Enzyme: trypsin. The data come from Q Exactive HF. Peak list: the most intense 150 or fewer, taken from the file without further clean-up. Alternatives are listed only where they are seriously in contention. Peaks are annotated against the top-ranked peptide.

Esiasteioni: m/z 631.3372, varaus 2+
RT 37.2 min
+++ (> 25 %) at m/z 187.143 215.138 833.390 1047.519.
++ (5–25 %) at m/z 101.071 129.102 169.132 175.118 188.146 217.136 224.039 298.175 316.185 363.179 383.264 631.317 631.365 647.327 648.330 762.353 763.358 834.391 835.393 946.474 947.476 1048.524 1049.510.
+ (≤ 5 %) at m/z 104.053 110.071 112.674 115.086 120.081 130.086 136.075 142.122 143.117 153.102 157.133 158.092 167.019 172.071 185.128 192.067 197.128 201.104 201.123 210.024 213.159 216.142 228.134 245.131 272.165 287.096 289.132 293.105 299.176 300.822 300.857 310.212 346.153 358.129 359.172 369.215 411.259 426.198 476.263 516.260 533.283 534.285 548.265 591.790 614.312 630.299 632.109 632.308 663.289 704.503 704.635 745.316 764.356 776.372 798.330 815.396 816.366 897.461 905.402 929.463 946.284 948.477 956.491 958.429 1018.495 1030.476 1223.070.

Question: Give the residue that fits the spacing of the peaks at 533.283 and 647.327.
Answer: Observed 114.044, residue mass 114.043, matched to asparagine (N).

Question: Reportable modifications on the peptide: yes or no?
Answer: No modification to report.

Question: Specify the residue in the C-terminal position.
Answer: Residue: arginine (R).

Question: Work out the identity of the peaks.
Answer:
187.143	a2
833.390	y8
215.138	b2
1047.519	y10
647.327	y6
834.391	y8 M+1
946.474	y9
1048.524	y10 M+1
762.353	y7
298.175	b3-H2O
316.185	b3
175.118	y1
947.476	y9 M+1
188.146	a2 M+1
648.330	y6 M+1
363.179	y3
835.393	y8 M+2
763.358	y7 M+1
533.283	y5
411.259	b4-H2O
197.128	b2-H2O
299.176	b3-H2O M+1
346.153	y3-NH3
816.366	y8-NH3
104.053	imm. M
476.263	y4
216.142	b2 M+1
158.092	y1-NH3
764.356	y7 M+2
534.285	y5 M+1
948.477	y9 M+2
185.128	int. IA
289.132	y2-NH3
157.133	int. IA-CO
228.134	int. GIG
956.491	b10
359.172	int. GIGM
516.260	y5-NH3
287.096	int. DNG
172.071	int. NG

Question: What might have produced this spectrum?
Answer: TLTIADNGIGMR
Match confidence: 0.90
Likely interfering peptide: IMIELDGTENK, charge 2, m/z 631.82; its peaks: b2 245.131, y5 548.265, y6 663.289, y7 776.372, y9 1018.495